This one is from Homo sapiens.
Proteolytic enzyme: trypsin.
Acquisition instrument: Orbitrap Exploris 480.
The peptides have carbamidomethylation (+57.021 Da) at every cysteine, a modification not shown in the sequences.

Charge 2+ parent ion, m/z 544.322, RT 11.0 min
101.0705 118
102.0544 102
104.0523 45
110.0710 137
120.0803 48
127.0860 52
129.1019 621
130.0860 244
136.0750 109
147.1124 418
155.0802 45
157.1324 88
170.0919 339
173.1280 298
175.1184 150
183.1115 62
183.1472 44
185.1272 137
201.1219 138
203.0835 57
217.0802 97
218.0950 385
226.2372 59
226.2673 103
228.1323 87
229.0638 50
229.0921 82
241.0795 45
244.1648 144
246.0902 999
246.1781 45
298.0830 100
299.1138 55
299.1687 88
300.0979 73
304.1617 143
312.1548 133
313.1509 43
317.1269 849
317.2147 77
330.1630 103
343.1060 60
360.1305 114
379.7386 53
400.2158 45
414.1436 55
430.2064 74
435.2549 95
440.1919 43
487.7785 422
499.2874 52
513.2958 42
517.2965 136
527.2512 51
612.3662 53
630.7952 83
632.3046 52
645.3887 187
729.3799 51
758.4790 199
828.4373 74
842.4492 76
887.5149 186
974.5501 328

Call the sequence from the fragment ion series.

The neutral mass of the precursor (m/z 544.322, 2+) is 1086.629 Da.

y series, read from the C-terminus, starting from water plus a proton (19.018):
y1 147.1124: +128.0946 = K
y2 246.1781: +99.0657 = V
y3 317.2147: +71.0366 = A
y5 517.2965: +200.0818 = a mass that would fit A + E
y6 645.3887: +128.0922 = K
y7 758.4790: +113.0903 = L/I
y8 887.5149: +129.0359 = E
y9 974.5501: +87.0352 = S
What remains between the final y ion and the whole peptide (MH+)? 113.09 = L/I

Reading from the N-terminal end, the b series starts at a proton (1.007):
b2 201.1219: +200.1146 = a mass that would fit L/I + S, or T + V
b3 330.1630: +129.0411 = E
b ion 842.4492: +512.2862 = a gap (residues unknown)
Last b ion to MH+ minus water: 227.18 = a mass that would fit K + V

From these steps alone: LSELK{200.0818}AVK. Read L as L or I.

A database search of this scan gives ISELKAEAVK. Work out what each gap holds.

The gap of 200.0818 is AE, calculated 200.080.
Its calculated mass is 1086.628 Da, and the precursor gives 1086.629.

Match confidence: 0.99
Annotation: 102.05 (immonium E) | 129.10 (y1-H2O) | 130.09 (y1-NH3) | 147.11 (y1) | 173.13 (a2) | 183.11 (b2-H2O) | 201.12 (b2) | 246.18 (y2) | 312.15 (b3-H2O) | 317.21 (y3) | 330.16 (b3) | 379.74 (y7++) | 400.22 (KAEA internal) | 435.25 (y8-H2O++) | 487.78 (y9++) | 499.29 (y5-H2O) | 517.30 (y5) | 645.39 (y6) | 758.48 (y7) | 842.45 (b8) | 887.51 (y8) | 974.55 (y9)